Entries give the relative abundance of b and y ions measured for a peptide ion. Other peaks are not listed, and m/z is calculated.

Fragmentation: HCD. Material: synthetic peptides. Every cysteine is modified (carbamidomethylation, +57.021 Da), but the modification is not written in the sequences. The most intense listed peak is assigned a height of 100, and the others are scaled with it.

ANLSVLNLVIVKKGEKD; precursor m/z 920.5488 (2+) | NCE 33
mz 186.087 abund 100 (b2)
mz 262.140 abund 32 (y2)
mz 299.171 abund 59 (b3)
mz 386.203 abund 38 (b4)
mz 448.204 abund 32 (y4)
mz 576.299 abund 57 (y5)
mz 598.356 abund 19 (b6)
mz 704.394 abund 79 (y6)
mz 771.467 abund 15 (y14²⁺)
mz 803.462 abund 46 (y7)
mz 825.483 abund 28 (b8)
mz 828.009 abund 23 (y15²⁺)
mz 916.546 abund 73 (y8)
mz 1015.615 abund 68 (y9)
mz 1128.699 abund 44 (y10)
mz 1242.742 abund 79 (y11)
mz 1355.826 abund 65 (y12)
mz 1454.894 abund 21 (y13)
mz 1541.926 abund 22 (y14)

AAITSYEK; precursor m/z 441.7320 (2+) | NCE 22
mz 143.081 abund 38 (b2)
mz 147.113 abund 3 (y1)
mz 256.166 abund 13 (b3)
mz 276.155 abund 2 (y2)
mz 357.213 abund 6 (b4)
mz 370.695 abund 47 (y6²⁺)
mz 406.213 abund 2 (y7²⁺)
mz 439.219 abund 4 (y3)
mz 526.251 abund 25 (y4)
mz 627.298 abund 100 (y5)
mz 740.383 abund 87 (y6)
mz 811.420 abund 14 (y7)

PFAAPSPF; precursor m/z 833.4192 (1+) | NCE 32
mz 245.128 abund 21 (b2)
mz 263.139 abund 100 (y2)
mz 316.166 abund 52 (b3)
mz 350.171 abund 12 (y3)
mz 387.203 abund 25 (b4)
mz 447.224 abund 23 (y4)
mz 484.255 abund 6 (b5)
mz 571.287 abund 6 (b6)

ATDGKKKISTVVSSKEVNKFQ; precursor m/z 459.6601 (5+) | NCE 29
mz 147.076 abund 28 (y1)
mz 173.092 abund 10 (b2)
mz 294.145 abund 12 (y2)
mz 377.224 abund 2 (b11³⁺)
mz 389.212 abund 2 (y10³⁺)
mz 422.235 abund 6 (y11³⁺)
mz 439.258 abund 2 (b13³⁺)
mz 446.748 abund 17 (y7²⁺)
mz 490.264 abund 17 (y8²⁺)
mz 515.798 abund 34 (b10²⁺)
mz 533.780 abund 100 (y9²⁺)
mz 536.283 abund 13 (y4)
mz 565.332 abund 64 (b11²⁺)
mz 583.314 abund 41 (y10²⁺)
mz 601.330 abund 2 (b6)
mz 614.867 abund 3 (b12²⁺)
mz 632.848 abund 3 (y11²⁺)
mz 635.351 abund 10 (y5)
mz 729.425 abund 1 (b7)
mz 764.394 abund 14 (y6)
mz 842.509 abund 4 (b8)
mz 892.489 abund 3 (y7)

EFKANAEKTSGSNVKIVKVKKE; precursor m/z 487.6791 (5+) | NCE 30
mz 148.060 abund 71 (y1)
mz 252.163 abund 34 (y4²⁺)
mz 276.155 abund 53 (y2)
mz 316.211 abund 8 (y5²⁺)
mz 357.581 abund 14 (y9³⁺)
mz 365.745 abund 13 (y6²⁺)
mz 395.596 abund 6 (y10³⁺)
mz 404.250 abund 52 (y3)
mz 422.287 abund 44 (y7²⁺)
mz 424.606 abund 6 (y11³⁺)
mz 443.614 abund 20 (y12³⁺)
mz 472.624 abund 63 (y13³⁺)
mz 476.250 abund 15 (b4)
mz 486.334 abund 100 (y8²⁺)
mz 503.319 abund 43 (y4)
mz 506.307 abund 62 (y14³⁺)
mz 535.868 abund 29 (y9²⁺)
mz 549.005 abund 42 (y15³⁺)
mz 592.890 abund 15 (y10²⁺)
mz 615.698 abund 20 (y17³⁺)
mz 631.414 abund 43 (y5)
mz 636.406 abund 17 (y11²⁺)
mz 653.713 abund 12 (y18³⁺)
mz 661.330 abund 12 (b6)
mz 664.917 abund 59 (y12²⁺)
mz 677.392 abund 20 (y19³⁺)
mz 708.433 abund 65 (y13²⁺)
mz 730.482 abund 35 (y6)
mz 758.956 abund 23 (y14²⁺)
mz 843.566 abund 24 (y7)

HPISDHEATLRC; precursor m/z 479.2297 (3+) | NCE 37
mz 179.048 abund 15 (y1)
mz 235.119 abund 36 (b2)
mz 275.635 abund 5 (b5²⁺)
mz 335.150 abund 24 (y2)
mz 344.164 abund 22 (b6²⁺)
mz 348.203 abund 2 (b3)
mz 408.685 abund 9 (b7²⁺)
mz 443.714 abund 26 (y7²⁺)
mz 448.234 abund 20 (y3)
mz 494.728 abund 1 (b9²⁺)
mz 501.227 abund 7 (y8²⁺)
mz 544.743 abund 22 (y9²⁺)
mz 549.281 abund 46 (y4)
mz 550.262 abund 50 (b5)
mz 551.270 abund 11 (b10²⁺)
mz 601.285 abund 14 (y10²⁺)
mz 620.318 abund 100 (y5)
mz 649.812 abund 12 (y11²⁺)
mz 687.321 abund 6 (b6)
mz 749.361 abund 58 (y6)
mz 886.420 abund 24 (y7)
mz 1001.447 abund 7 (y8)
mz 1088.479 abund 27 (y9)
mz 1201.563 abund 5 (y10)

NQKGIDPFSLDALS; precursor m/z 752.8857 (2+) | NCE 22
mz 219.134 abund 10 (y2)
mz 290.171 abund 2 (y3)
mz 405.198 abund 4 (y4)
mz 494.248 abund 2 (b9²⁺)
mz 518.282 abund 2 (y5)
mz 550.790 abund 3 (b10²⁺)
mz 605.314 abund 3 (y6)
mz 608.304 abund 43 (b11²⁺)
mz 643.822 abund 100 (b12²⁺)
mz 656.336 abund 19 (b6)
mz 700.364 abund 56 (b13²⁺)
mz 753.389 abund 84 (b7)
mz 849.435 abund 11 (y8)
mz 900.457 abund 9 (b8)
mz 987.489 abund 4 (b9)
mz 1100.573 abund 8 (b10)
mz 1215.600 abund 5 (b11)
mz 1286.638 abund 13 (b12)

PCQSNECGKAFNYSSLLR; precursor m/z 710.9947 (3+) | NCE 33
mz 175.119 abund 50 (y1)
mz 258.091 abund 58 (b2)
mz 288.203 abund 7 (y2)
mz 386.149 abund 20 (b3)
mz 401.287 abund 3 (y3)
mz 473.181 abund 4 (b4)
mz 488.319 abund 18 (y4)
mz 566.729 abund 8 (b10²⁺)
mz 575.351 abund 54 (y5)
mz 587.224 abund 5 (b5)
mz 599.833 abund 7 (y10²⁺)
mz 628.343 abund 7 (y11²⁺)
mz 708.359 abund 20 (y12²⁺)
mz 716.267 abund 9 (b6)
mz 738.414 abund 47 (y6)
mz 772.880 abund 7 (y13²⁺)
mz 829.901 abund 12 (y14²⁺)
mz 852.457 abund 63 (y7)
mz 873.417 abund 34 (y15²⁺)
mz 876.297 abund 4 (b7)
mz 937.447 abund 18 (y16²⁺)
mz 999.526 abund 81 (y8)
mz 1017.462 abund 30 (y17²⁺)
mz 1061.414 abund 3 (b9)
mz 1070.563 abund 100 (y9)
mz 1198.658 abund 9 (y10)
mz 1255.679 abund 23 (y11)
mz 1415.710 abund 16 (y12)
mz 1544.753 abund 5 (y13)
mz 1658.796 abund 4 (y14)
mz 1745.828 abund 4 (y15)